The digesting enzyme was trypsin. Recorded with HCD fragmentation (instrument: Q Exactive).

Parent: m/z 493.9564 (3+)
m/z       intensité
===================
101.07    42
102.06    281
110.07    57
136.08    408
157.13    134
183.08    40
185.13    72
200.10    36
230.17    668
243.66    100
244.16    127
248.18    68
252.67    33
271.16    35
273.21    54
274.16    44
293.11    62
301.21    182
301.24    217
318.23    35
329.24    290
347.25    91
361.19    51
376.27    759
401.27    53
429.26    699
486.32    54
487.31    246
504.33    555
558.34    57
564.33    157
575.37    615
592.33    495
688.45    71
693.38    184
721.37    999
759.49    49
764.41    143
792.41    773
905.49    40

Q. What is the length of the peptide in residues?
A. Its length is 9 residues.

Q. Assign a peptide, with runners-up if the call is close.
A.
#1 (+229.16)-AQYEALAQK(+229.16) | near certain, 99%

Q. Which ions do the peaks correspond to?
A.
101.07,imm(Q)
102.06,imm(E)
136.08,imm(Y)
157.13,internal AL-CO
185.13,internal AL
200.10,internal AQ
230.17,whole tag
244.16,y2-NH3^2
252.67,y2^2
273.21,a1
293.11,internal YE
301.21,b1
376.27,y1
401.27,a2
429.26,b2
486.32,y2-H2O
487.31,y2-NH3
504.33,y2
558.34,y3-NH3
564.33,a3
575.37,y3
592.33,b3
688.45,y4
693.38,a4
721.37,b4
759.49,y5
764.41,a5
792.41,b5
905.49,b6

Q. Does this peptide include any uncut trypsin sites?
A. Missed cleavages: none.

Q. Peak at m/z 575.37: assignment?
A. You are looking at y3 at m/z 575.37, which corresponds to the last 3 residues (AQK), charge 1+.

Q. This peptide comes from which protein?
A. Keratin, type I cytoskeletal 18 (Krt18, P05784), residues 247 to 255.

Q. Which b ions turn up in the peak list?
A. b1, b2, b3, b4, b5 and b6.